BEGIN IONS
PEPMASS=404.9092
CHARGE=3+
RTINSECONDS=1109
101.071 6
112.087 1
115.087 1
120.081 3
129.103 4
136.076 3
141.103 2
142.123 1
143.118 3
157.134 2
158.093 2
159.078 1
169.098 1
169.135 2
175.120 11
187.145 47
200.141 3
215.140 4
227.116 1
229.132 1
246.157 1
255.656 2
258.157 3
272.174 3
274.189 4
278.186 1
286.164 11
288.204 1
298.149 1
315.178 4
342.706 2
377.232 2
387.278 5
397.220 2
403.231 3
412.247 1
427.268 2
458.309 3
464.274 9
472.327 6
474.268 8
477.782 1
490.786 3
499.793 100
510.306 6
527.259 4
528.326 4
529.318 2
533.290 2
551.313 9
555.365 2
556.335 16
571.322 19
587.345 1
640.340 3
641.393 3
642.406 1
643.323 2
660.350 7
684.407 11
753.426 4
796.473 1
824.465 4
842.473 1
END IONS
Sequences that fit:
#1 TLASRPDLLAR - 99%
Mods: none | Theoretical neutral mass: 1211.6986 Da | Mass error: +5.9 ppm | Share of listed intensity explained: 58% | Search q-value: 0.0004 | Precursor neutral mass: 1211.706 Da | Stretches of unproven order: S4-R5, P6-D7
Fragment matches:
y9++: 499.79
a2: 187.15
y10++: 556.34
y1: 175.12
y6: 684.41
y8++: 464.27
y4: 472.33
b2: 215.14
internal ASR: 315.18
y9-H2O++: 490.79
y1-NH3: 158.09
y6++: 342.71
imm(R-NH3): 112.09
y2-NH3: 229.13
y2: 246.16
y7-NH3++: 412.25
internal AS: 159.08

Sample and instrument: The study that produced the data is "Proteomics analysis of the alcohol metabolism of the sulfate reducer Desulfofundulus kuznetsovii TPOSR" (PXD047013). Sample organism: Desulfofundulus sp. TPOSR. Sample conditions: strain: TPOSR (DSM 110707); genome: GCF_011393055.1; material: cells; treatment: lactate (20 mM) as electron donor; time: mid-exponential phase. Proteolysis was carried out with trypsin. These are HCD spectra acquired on Orbitrap Exploris 480.